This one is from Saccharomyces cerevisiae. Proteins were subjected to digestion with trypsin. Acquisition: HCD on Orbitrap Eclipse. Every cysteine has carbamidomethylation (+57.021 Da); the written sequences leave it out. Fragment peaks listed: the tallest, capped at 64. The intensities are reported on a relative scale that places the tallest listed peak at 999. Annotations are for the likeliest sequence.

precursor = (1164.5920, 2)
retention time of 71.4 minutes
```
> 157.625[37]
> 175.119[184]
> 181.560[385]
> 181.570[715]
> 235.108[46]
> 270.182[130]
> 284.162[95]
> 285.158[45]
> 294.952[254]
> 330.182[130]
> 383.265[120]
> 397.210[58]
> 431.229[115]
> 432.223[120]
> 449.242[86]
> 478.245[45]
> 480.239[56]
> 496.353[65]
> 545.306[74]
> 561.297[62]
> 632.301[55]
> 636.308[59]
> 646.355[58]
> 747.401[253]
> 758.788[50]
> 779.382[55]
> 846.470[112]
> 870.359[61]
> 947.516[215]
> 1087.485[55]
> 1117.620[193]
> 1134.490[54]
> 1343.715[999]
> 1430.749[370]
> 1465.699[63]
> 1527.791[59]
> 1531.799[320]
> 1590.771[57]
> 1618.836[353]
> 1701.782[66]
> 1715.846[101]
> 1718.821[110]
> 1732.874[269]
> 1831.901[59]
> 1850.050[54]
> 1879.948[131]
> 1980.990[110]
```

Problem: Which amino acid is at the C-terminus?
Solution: Arginine (R).

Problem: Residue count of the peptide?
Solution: Number of residues: 20.

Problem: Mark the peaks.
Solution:
175.119	y1
235.108	b2
330.182	b3-H2O
397.210	internal-PEK(ac)
431.229	b4-H2O
432.223	y3
449.242	b4
545.306	y4
646.355	y5
747.401	y6
779.382	b7-H2O
846.470	y7
947.516	y8
1117.620	y9
1343.715	y11
1430.749	y12
1465.699	b13-NH3
1531.799	y13
1618.836	y14
1715.846	y15-NH3
1732.874	y15
1879.948	y16
1980.990	y17

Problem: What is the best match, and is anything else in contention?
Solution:
  FSLTFNSTSPEK(ac)TVTTLQER: secure

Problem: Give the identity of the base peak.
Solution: Identity of m/z 1343.715: y11 - the last 11 residues (PEKTVTTLQER), charge 1+.

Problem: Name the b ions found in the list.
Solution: b2 and b4.

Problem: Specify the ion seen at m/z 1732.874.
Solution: m/z 1732.874 is assigned as y15, that is, the last 15 residues (NSTSPEKTVTTLQER), charge 1+.

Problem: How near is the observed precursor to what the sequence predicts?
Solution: Calculation gives m/z 1164.5895, hence an error of +2.1 ppm.